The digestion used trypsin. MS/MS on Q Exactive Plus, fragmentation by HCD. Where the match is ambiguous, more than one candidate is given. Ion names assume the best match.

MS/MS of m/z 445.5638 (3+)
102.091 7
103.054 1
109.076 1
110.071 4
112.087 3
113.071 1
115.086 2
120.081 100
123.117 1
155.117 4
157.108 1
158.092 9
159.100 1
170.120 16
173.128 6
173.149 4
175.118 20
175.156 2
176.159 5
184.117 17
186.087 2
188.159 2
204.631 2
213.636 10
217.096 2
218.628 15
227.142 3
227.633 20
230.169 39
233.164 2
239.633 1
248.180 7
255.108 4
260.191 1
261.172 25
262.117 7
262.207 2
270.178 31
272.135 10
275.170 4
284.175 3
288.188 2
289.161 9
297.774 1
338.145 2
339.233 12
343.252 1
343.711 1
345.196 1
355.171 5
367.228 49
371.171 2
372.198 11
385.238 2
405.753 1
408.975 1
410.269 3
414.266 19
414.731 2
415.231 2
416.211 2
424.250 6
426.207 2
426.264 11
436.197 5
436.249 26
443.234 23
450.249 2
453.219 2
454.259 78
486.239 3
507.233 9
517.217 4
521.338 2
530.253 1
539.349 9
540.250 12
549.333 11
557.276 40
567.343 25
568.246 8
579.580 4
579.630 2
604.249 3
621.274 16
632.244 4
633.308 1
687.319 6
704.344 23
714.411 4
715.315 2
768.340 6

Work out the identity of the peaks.
175.118 = y1; 289.161 = y2; 436.197 = y3; 507.233 = y4; 621.274 = y5; 768.340 = y6; 367.228 = b1; 184.117 = b1(2+); 454.259 = b2; 227.633 = b2(2+); 567.343 = b3; 284.175 = b3(2+); 714.411 = b4; 414.731 = b5(2+); 450.249 = b6(2+); 157.108 = y1-H2O; 158.092 = y1-NH3; 272.135 = y2-NH3; 372.198 = y3-CH4SO; 443.234 = y4-CH4SO; 557.276 = y5-CH4SO; 604.249 = y5-NH3; 704.344 = y6-CH4SO; 436.249 = b2-H2O; 218.628 = b2-H2O(2+); 549.333 = b3-H2O; 275.170 = b3-H2O(2+); 339.233 = a1; 426.264 = a2; 539.349 = a3; 186.087 = internal NA; 262.117 = internal FN; 110.071 = Imm-H; 112.087 = Imm-R-NH3; 120.081 = Imm-F; 230.169 = whole tag

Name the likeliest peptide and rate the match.
#1 [+229.1629]-HSLFNAM[+15.9949]NR	very strong, 99%